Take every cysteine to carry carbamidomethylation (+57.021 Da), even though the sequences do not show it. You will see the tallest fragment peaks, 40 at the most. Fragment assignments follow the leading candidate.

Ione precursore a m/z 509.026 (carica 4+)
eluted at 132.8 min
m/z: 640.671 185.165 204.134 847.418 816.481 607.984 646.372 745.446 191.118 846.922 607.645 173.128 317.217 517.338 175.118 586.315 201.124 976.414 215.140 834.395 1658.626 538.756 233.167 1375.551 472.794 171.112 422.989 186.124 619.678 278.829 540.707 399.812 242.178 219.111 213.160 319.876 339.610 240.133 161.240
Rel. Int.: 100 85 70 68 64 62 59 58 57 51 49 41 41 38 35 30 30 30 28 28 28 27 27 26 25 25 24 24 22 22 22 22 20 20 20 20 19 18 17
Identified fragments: y(2)+ +GK = 204.13; y(3)+ +L = 317.22; y(5)+ +SL = 517.34; y(6)+ +E = 646.37; y(7)+ +V = 745.45; y(8)+ +A = 816.48; y(9)++ +K = 472.79; y(15)++ = 846.92; y(16)+++ +K = 607.65; y(17)+++ +V = 640.67; b(2)+ +IV = 213.16; y(2)-H2O+ = 186.12; a(2)+ = 185.17; internal-AV = 171.11; internal-SL-CO = 173.13; internal-SL = 201.12; y(16)+++ 13C = 607.98; y(15)++ 13C = 847.42
Peptide call: IVKDM[Oxidation]DELEKAVESLLGK [99%]
Modifications: oxidation on M5; Monoisotopic mass: 2032.0762 Da; Backbone bonds with an ion: 10 of 17; Protein match: Succinate--CoA ligase [ADP-forming] subunit beta (sucC, O67546); Taxon: Aquifex aeolicus; Observed mass: 2032.075 Da; Order not shown by the fragments: D4-E9, S14-L15, G17-K18

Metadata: The biological material was derived from Aquifex aeolicus. Recorded for this sample: strain: VF5; material: cells; medium: SME mineral medium with H2/CO2 and thiosulfate; time: late exponential phase; extract: soluble fraction. Digestion: trypsin. Instrument and fragmentation method: Q Exactive, HCD.